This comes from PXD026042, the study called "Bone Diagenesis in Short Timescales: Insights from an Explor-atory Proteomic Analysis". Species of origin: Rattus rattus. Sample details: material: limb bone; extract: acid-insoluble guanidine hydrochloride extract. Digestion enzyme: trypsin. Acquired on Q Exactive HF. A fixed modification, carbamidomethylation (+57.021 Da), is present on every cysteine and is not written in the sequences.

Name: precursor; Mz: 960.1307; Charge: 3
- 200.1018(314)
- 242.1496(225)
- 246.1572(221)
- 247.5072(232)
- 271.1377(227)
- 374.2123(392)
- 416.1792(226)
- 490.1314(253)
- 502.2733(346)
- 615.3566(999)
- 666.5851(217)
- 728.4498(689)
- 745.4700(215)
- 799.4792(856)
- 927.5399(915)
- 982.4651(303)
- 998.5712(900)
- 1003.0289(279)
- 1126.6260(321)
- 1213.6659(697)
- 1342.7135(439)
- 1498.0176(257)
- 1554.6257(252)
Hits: no confident match
Observed mass: 2877.370 Da